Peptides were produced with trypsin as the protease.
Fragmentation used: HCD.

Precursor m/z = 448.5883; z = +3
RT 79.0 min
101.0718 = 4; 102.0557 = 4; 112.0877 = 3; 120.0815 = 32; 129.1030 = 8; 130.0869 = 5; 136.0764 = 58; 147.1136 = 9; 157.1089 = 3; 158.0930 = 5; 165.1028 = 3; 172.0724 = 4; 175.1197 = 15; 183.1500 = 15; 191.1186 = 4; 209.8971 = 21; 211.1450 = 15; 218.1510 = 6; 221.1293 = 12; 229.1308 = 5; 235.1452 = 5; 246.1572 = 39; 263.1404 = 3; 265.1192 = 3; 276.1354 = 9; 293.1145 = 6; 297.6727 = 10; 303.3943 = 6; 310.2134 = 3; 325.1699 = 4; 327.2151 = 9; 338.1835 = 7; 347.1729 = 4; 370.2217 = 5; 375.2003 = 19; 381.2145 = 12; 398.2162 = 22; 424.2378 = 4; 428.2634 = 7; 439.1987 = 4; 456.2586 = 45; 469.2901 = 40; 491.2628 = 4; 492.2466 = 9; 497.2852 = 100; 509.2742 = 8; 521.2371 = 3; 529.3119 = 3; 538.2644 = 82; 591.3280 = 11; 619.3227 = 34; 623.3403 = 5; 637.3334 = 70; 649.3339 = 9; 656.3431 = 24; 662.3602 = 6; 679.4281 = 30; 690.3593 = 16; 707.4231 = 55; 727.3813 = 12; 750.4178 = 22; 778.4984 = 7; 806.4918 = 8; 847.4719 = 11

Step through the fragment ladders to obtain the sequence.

The precursor at m/z 448.5883 with charge 3+ has a neutral mass of 1342.743 Da.

y ladder from the C-terminus, baseline water + proton = 19.018:
y1 175.1197: +156.1019 = R
y2 246.1572: +71.0375 = A
y3 375.2003: +129.0431 = E
y4 538.2644: +163.0641 = Y
y5 637.3334: +99.0690 = V
y6 750.4178: +113.0844 = L/I
y7 847.4719: +97.0541 = P
From the end of the y ladder to the whole peptide (MH+): 496.28 = an unread stretch

In the b series, reading runs from the N-terminus and begins at a proton (1.007):
b? 398.2162: +397.2089 = an unread stretch
b? 497.2852: +99.0690 = V
b? 707.4231: +210.1379 = a gap, perhaps L/I + P
b? 806.4918: +99.0687 = V

The steps fix [397.2089]VPLVYEAR, where a mass stands for residues that they leave open. Each L may be isoleucine.

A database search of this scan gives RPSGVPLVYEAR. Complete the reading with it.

397.2089 = RPSG (calculated 397.207)
Calculated mass 1342.736 Da; observed 1342.743 Da.

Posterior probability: 99%
Annotation:
102.0557	Imm-E
112.0877	Imm-R-NH3
136.0764	Imm-Y
157.1089	y1-H2O
158.0930	y1-NH3
175.1197	y1
183.1500	internal-PL-CO
211.1450	internal-PL
229.1308	y2-NH3
235.1452	internal-VY-CO
246.1572	y2
263.1404	internal-VY
265.1192	internal-YE-CO
293.1145	internal-YE
297.6727	b6++
310.2134	internal-VPL
370.2217	a4
375.2003	y3
398.2162	b4
424.2378	y7++
469.2901	a5
497.2852	b5
521.2371	y4-NH3
538.2644	y4
619.3227	y5-H2O
637.3334	y5
679.4281	a7
707.4231	b7
750.4178	y6
778.4984	a8
806.4918	b8
847.4719	y7